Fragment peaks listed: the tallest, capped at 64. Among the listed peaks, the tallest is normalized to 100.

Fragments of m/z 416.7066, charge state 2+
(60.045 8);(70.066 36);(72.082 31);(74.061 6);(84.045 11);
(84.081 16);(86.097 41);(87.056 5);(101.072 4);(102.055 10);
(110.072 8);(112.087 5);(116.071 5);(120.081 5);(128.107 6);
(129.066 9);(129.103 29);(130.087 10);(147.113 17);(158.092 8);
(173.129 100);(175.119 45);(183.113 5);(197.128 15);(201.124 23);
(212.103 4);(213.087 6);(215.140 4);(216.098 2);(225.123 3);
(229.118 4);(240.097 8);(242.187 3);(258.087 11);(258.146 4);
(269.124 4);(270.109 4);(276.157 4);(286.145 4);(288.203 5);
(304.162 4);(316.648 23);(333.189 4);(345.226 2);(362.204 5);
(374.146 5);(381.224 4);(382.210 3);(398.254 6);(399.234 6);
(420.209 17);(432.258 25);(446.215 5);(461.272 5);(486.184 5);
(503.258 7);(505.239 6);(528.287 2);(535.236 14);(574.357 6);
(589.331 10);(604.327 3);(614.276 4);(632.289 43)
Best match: SIPDGSEK
Probability: 99%
Chemical formula: C34H57N9O15; Monoisotopic mass: 831.3974 Da; Intensity explained: 58%; From protein: Hexokinase-1 (Hk1, P17710); Location: 126-133; Taxon: Mus musculus; Residues whose order the peaks leave open: S1-I2, G5-S6
Identified fragments:
* 60.045 = a1
* 70.066 = imm. P
* 84.045 = imm. E-H2O
* 84.081 = imm. K-NH3
* 86.097 = imm. L/I
* 102.055 = imm. E
* 129.103 = y1-H2O
* 130.087 = y1-NH3
* 147.113 = y1
* 173.129 = a2
* 183.113 = b2-H2O
* 201.124 = b2
* 213.087 = int PD
* 258.146 = y2-H2O
* 270.109 = int PDG
* 276.157 = y2
* 316.648 = y6²⁺
* 420.209 = y4
* 486.184 = int PDGSE
* 535.236 = y5
* 614.276 = y6-H2O
* 632.289 = y6

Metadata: Sample source (organism): Mus musculus. The sample: material: whole brain lysate immunoprecipitate; treatment: anti-Gαo IP, GTPγS; dose: 100 µM nucleotide; extract: gel plug in-gel tryptic digest. Peptides were generated by digestion with trypsin. The experiment used Q Exactive Plus as its mass spectrometer.